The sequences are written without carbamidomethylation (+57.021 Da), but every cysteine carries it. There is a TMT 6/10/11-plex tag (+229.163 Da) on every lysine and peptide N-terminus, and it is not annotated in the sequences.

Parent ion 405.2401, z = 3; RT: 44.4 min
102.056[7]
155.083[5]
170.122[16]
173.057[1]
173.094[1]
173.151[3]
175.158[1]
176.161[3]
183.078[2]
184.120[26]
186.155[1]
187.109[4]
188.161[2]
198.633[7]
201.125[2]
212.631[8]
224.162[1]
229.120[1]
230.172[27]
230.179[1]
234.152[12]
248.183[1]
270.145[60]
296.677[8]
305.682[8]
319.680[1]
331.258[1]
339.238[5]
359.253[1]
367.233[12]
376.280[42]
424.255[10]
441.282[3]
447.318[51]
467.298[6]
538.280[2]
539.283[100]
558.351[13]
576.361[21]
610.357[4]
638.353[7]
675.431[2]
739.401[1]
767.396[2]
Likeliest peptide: HGDVEAK (0.99)
Modified residues: only the fixed ones
Molecular formula: C47[13C]8H90N12[15N]2O16
Theoretical neutral mass: 1212.6868 Da
Bonds covered: 6 of 6
From protein: Ribonuclease Y (rny, Q24W62)
Location: 411-417
Species: Desulfitobacterium hafniense
Annotated peaks: 102.056 immonium E, 173.057 int(GD), 184.120 b1++, 201.125 int(VE-CO), 212.631 b2++, 224.162 y2++, 229.120 int(VE), 230.172 tag ion, 270.145 b3++, 319.680 b4++, 339.238 a1, 359.253 y1-NH3, 367.233 b1, 376.280 y1, 424.255 b2, 447.318 y2, 539.283 b3, 558.351 y3-H2O, 576.361 y3, 610.357 a4, 638.353 b4, 675.431 y4, 739.401 a5, 767.396 b5

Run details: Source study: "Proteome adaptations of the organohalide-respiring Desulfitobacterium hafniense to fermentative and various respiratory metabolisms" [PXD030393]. Sample organism: Desulfitobacterium hafniense DCB-2. Protein cleavage by trypsin. Fragmentation was carried out by HCD, with Orbitrap Fusion Lumos as the instrument.